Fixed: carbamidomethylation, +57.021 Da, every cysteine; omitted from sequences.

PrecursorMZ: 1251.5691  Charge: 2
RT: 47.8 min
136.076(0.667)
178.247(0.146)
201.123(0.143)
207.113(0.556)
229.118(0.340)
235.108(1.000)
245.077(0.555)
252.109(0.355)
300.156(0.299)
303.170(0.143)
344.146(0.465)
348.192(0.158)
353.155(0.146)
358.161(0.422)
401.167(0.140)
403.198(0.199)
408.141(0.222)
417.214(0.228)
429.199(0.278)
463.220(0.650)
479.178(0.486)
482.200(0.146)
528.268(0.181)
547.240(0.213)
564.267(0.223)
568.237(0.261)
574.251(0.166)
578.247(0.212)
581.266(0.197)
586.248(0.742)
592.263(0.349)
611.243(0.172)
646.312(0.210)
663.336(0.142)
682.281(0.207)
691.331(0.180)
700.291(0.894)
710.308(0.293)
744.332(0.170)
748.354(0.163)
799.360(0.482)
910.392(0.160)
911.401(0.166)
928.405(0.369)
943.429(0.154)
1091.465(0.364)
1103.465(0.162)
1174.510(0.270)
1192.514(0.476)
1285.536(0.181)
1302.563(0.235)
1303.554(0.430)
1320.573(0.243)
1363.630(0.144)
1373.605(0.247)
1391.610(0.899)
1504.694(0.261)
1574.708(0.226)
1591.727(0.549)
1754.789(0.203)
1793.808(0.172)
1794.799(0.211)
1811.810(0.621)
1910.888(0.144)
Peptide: YALDEVGYSIAQTYEVNHTEEA
Chance of being right: 0.99
Could also be: -
PTMs: none
Formula: C110H160N26O41
Theoretical neutral mass: 2501.1234 Da
Error: +0.1 ppm
Intensity explained: 81%
Backbone bonds with an ion: 16 of 21
Residues whose order the peaks leave open: Y1-A2, H18-A22
Explained peaks: 586.25 y5, 700.29 y6, 799.36 y7, 928.41 y8, 1091.47 y9, 1192.51 y10, 1320.57 y11, 1391.61 y12, 1504.69 y13, 1591.73 y14, 1754.79 y15, 1811.81 y16, 1910.89 y17, 235.11 b2, 348.19 b3, 463.22 b4, 592.26 b5, 691.33 b6, 748.35 b7, 568.24 y5-H2O, 682.28 y6-H2O, 910.39 y8-H2O, 1174.51 y10-H2O, 1302.56 y11-H2O, 1303.55 y11-NH3, 1373.61 y12-H2O, 744.33 y13-NH3++, 1793.81 y16-H2O, 1794.80 y16-NH3, 574.25 b5-H2O, 207.11 a2, 564.27 a5, 663.34 a6, 201.12 SI internal, 229.12 LD internal, 245.08 DE internal, 252.11 NH internal, 300.16 ALD internal, 344.15 DEV internal, 353.16 NHT internal, 358.16 LDE internal, 401.17 DEVG internal, 429.20 ALDE internal, 482.20 NHTE internal, 136.08 Y immonium, 911.40 y8-H2O isotope

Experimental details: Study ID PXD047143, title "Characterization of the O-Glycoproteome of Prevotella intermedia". The sample derives from Prevotella intermedia ATCC 25611 = DSM 20706. Recorded for this sample: strain: ATCC 25611. Protein digestion was performed with trypsin. Which instrument? Orbitrap Fusion Lumos.